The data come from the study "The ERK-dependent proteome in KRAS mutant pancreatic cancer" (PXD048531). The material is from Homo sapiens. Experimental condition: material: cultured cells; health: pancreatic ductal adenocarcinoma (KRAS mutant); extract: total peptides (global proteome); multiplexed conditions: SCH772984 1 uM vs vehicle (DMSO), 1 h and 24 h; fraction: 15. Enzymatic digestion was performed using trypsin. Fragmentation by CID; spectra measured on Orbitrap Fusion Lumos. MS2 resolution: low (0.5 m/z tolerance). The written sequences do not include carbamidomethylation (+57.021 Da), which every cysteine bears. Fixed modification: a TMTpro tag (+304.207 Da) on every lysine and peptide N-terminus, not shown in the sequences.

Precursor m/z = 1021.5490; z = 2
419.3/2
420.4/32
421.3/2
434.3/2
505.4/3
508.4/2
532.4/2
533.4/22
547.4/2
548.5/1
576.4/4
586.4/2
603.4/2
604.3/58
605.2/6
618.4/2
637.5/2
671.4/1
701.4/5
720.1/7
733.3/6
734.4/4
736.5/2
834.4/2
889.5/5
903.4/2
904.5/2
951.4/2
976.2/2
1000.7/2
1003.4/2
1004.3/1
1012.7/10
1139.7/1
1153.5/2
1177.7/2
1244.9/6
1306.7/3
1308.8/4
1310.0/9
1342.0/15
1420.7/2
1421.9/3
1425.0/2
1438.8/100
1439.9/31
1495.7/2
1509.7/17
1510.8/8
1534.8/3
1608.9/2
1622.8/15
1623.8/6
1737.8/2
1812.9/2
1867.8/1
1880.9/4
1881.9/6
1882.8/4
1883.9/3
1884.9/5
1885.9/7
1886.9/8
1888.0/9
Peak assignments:
889.5,y7
1244.9,y10
1342.0,y11
1438.8,y12
720.1,y12^2
1509.7,y13
1622.8,y14
420.4,b1
533.4,b2
604.3,b3
701.4,b4
1153.5,b8
1421.9,y12-NH3
505.4,a2
576.4,a3
1012.7,prec-H2O^2
421.3,b1 isotope
605.2,b3 isotope
1439.9,y12 isotope
1510.8,y13 isotope
1623.8,y14 isotope
Candidate: DIAPPPEECLQLLSR
Confidence in the match: 0.99
Other possibilities: n/a
Mods: only the fixed ones
Elemental formula: C83[13C]7H149N21[15N]2O28S
Precursor mass error: -0.2 ppm
Matched intensity: 74%
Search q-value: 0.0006
Measured neutral mass: 2041.083 Da